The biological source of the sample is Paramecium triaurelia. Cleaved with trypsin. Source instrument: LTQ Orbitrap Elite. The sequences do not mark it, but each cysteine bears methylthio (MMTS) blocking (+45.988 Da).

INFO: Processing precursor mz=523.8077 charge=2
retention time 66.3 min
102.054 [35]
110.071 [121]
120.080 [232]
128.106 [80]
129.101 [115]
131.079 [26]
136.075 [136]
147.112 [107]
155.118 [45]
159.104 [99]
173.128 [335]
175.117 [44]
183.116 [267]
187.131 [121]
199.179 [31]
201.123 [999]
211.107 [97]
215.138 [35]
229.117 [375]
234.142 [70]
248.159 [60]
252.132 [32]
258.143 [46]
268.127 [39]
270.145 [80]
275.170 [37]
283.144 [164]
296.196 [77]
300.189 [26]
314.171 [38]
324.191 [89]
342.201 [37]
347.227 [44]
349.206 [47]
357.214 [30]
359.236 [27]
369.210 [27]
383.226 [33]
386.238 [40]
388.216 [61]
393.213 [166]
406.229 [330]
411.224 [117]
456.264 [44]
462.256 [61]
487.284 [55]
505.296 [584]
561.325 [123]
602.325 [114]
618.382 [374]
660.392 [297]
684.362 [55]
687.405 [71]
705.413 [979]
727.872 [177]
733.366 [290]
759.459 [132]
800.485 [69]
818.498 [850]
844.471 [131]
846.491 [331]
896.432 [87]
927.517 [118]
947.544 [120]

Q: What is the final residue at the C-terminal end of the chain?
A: K, lysine.

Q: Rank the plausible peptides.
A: EVLSIVGTTK
Certainty: high

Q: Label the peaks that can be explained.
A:
mz,ion
147.11,y1
248.16,y2
349.21,y3
406.23,y4
505.30,y5
618.38,y6
705.41,y7
818.50,y8
229.12,b2
342.20,b3
129.10,y1-18
388.22,y4-18
487.28,y5-18
687.41,y7-18
800.49,y8-18
211.11,b2-18
324.19,b3-18
411.22,b4-18
102.05,a1
201.12,a2
258.14,internal VGT
300.19,internal VLS
357.21,internal SIVG

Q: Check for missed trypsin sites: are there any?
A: None present.

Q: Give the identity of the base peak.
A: m/z 201.123: a2, the first 2 residues (EV), charge 1+, minus CO.

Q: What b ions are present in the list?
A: b2 and b3.

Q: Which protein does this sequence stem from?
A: Uncharacterized protein (POCTA_138.1.T0090058, A0A8S1SCR8, Paramecium octaurelia), residues 505 to 514; number of other genes with the same peptide: 1.